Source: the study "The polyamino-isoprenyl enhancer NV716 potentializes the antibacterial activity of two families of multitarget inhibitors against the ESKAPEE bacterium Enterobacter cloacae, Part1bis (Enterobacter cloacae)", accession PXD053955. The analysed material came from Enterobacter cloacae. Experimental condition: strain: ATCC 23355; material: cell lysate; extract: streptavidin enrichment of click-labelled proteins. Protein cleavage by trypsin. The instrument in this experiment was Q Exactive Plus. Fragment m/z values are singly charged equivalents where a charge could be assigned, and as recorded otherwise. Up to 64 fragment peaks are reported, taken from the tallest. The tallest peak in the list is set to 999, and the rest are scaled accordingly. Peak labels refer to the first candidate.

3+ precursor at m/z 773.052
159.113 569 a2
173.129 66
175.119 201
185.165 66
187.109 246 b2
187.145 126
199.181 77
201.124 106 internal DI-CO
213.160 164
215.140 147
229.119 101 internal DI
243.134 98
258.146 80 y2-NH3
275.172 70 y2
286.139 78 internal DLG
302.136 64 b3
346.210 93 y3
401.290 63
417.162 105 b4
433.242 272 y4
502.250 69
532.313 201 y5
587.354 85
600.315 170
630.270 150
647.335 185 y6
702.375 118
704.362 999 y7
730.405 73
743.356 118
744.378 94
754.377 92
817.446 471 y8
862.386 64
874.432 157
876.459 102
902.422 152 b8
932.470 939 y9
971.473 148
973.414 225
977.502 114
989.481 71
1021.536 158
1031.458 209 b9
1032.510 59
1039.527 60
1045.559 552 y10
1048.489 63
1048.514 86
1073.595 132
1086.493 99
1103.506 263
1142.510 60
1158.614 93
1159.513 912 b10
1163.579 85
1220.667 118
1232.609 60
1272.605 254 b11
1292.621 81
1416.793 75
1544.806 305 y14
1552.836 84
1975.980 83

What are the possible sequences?
SVN[Deamidated]DIKDEEQILDLGDVSAQK
Probability: 0.99

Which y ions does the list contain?
y2, y3, y4, y5, y6, y7, y8, y9, y10 and y14.

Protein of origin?
Phosphoglycerate kinase (pgk, A0A6S5JWX2), residues 273 to 293.